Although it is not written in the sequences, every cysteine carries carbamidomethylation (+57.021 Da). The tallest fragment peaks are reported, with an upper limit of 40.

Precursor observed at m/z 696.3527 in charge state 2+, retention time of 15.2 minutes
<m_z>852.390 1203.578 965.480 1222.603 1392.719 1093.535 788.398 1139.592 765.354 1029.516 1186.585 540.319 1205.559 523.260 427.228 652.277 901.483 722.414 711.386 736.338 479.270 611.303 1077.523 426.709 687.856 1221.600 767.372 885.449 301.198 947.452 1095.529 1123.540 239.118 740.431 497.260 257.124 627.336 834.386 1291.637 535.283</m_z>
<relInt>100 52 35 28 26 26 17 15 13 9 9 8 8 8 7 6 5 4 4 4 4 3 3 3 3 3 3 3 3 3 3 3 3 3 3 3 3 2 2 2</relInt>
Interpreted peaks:
| m/z | ion |
|---|---|
| 652.277 | y5 |
| 765.354 | y6 |
| 852.390 | y7 |
| 965.480 | y8 |
| 1093.535 | y9 |
| 1221.600 | y10 |
| 611.303 | y10^2 |
| 427.228 | b4 |
| 540.319 | b5 |
| 627.336 | b6 |
| 740.431 | b7 |
| 788.398 | y7-CH4SO |
| 834.386 | y7-H2O |
| 901.483 | y8-CH4SO |
| 947.452 | y8-H2O |
| 1203.578 | y10-H2O |
| 722.414 | b7-H2O |
| 257.124 | int(QQ) |
Match: AVQQISLEM(+15.99)NSR
ID confidence: 99%
Modifications: oxidation on M9
Formula: C56H98N18O21S
Monoisotopic mass: 1390.6875 Da
Mass error: +2.4 ppm
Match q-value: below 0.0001
Residues the ladder does not order: A1-V2, E8-R12

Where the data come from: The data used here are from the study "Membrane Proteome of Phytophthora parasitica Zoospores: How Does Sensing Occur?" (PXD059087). Sample from Phytophthora nicotianae. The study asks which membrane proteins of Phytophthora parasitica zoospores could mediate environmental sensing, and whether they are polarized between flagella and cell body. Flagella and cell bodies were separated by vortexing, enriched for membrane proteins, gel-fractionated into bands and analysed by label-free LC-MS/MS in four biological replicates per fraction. Recorded for this sample: material: zoospore flagella membrane fraction; time: zoospore stage; medium: V8 liquid medium, then 2% water agar for 7 days, zoospores released in water; extract: membrane-enriched (Mem-PER), SDS-PAGE gel band in-gel tryptic digest. Peptides were produced with trypsin as the protease. Acquisition was done on timsTOF Pro.